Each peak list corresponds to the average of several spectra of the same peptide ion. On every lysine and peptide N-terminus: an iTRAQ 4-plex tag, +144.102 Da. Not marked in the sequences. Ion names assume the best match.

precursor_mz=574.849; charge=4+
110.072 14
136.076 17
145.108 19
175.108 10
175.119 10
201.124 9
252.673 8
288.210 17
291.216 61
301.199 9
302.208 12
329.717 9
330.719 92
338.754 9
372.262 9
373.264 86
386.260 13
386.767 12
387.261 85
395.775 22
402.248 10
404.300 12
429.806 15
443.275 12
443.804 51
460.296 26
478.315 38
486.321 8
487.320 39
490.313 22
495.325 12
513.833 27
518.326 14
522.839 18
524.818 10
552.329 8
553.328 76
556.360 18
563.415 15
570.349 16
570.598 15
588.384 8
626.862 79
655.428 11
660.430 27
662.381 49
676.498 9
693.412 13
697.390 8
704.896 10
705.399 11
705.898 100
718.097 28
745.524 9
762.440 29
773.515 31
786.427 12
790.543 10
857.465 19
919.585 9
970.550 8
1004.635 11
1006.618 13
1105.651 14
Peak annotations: 291.22 -> y1, 563.42 -> y2, 676.50 -> y3, 338.75 -> y3^2, 790.54 -> y4, 395.78 -> y4^2, 919.59 -> y5, 460.30 -> y5^2, 524.82 -> y6^2, 1105.65 -> y7, 553.33 -> y7^2, 626.86 -> y8^2, 662.38 -> y9^2, 705.90 -> y10^2, 762.44 -> y11^2, 252.67 -> b2^2, 302.21 -> b3^2, 660.43 -> b4, 330.72 -> b4^2, 773.52 -> b5, 387.26 -> b5^2, 443.80 -> b6^2, 487.32 -> b7^2, 522.84 -> b8^2, 697.39 -> y10-NH3^2, 478.32 -> b7-H2O^2, 513.83 -> b8-H2O^2, 745.52 -> a5, 570.35 -> prec-H2O^4, 570.60 -> prec-NH3^4, 201.12 -> LS internal, 145.11 -> whole tag
What it could be: {"SKVGILSAFGEENLKK": "almost certain"}
Theoretical neutral mass: 2295.3649 Da
Matched intensity: 68%
Backbone bonds with an ion: 14 of 15

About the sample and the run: Sample species: Plasmodium falciparum. Fragmentation by HCD.